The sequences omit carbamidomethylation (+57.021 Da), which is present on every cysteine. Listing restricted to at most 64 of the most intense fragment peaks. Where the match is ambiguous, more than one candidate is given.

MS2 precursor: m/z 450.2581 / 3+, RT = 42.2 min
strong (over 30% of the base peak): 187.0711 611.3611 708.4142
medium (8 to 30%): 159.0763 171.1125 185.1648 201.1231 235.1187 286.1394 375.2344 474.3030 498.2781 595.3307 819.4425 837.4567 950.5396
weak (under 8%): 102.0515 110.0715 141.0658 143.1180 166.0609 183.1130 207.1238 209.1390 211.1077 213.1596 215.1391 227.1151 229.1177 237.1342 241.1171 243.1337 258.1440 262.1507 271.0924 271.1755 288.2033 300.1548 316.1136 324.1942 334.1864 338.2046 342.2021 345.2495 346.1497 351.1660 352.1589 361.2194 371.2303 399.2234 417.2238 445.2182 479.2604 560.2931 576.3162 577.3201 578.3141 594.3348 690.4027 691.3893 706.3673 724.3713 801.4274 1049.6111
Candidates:
- IGEVLEPHVSRL - near certain
PTMs: none; Explained intensity: 81%; Cleavages seen: 9 of 11; Protein's organism: Pseudomonas aeruginosa; Specificity: one end was not made by the enzyme; Stretches of unproven order: I1-G2, R11-L12
What each peak is:
immonium H: 110.07
a2+: 143.12
GE-CO internal: 159.08
b2+: 171.11
VL-CO internal: 185.16
GE internal: 187.07
EV-CO internal: 201.12
PH-CO internal: 207.12
HV-CO internal: 209.14
EV-H2O internal: 211.11
VL internal: 213.16
LE-CO internal: 215.14
EV internal: 229.12
PH internal: 235.12
HV internal: 237.13
LE internal: 243.13
y2-NH3+: 271.18
GEV internal: 286.14
y2+: 288.20
b3+: 300.15
EVL-H2O internal: 324.19
PHV internal: 334.19
EVL internal: 342.20
a4+: 371.23
y3+: 375.23
b4+: 399.22
y4+: 474.30
PHVSR internal: 577.32
y5-NH3+: 594.33
y5+: 611.36
y6-H2O+: 690.40
y6-NH3+: 691.39
y6+: 708.41
y7-H2O+: 819.44
y7+: 837.46
y8+: 950.54
y9+: 1049.61

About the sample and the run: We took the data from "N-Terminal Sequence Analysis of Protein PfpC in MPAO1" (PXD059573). The sample comes from Pseudomonas aeruginosa PAO1. Conditions of this sample: strain: MPAO1; extract: in-gel protease digest. Cleavage enzyme: chymotrypsin. MS instrument: Q Exactive HF.